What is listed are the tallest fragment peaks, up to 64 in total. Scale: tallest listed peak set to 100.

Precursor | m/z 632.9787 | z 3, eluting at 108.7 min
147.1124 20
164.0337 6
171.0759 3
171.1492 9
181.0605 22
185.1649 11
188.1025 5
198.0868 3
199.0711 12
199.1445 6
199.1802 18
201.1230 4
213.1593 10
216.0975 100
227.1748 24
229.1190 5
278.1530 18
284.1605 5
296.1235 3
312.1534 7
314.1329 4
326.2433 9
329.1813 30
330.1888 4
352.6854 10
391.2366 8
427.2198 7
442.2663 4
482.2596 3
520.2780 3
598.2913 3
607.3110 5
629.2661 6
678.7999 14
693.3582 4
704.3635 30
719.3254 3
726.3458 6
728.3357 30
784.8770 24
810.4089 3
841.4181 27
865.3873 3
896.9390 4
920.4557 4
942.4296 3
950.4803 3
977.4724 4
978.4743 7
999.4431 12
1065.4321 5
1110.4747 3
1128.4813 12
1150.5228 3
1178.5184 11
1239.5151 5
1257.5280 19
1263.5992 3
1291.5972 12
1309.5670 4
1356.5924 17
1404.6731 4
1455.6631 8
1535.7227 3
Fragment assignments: nothing assigned
Peptide call: unidentified

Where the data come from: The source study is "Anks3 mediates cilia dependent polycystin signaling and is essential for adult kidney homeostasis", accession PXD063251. The sample analysed here came from Mus musculus. Sample conditions: strain: Pkd1 flox/flox; Pax8rtTA; TetOCre; material: primary kidney cell culture; extract: anti-Anks3 immunoprecipitate, 75 kDa gel band. The proteins underwent trypsin digestion. Tandem mass spectra were obtained on Q Exactive Plus.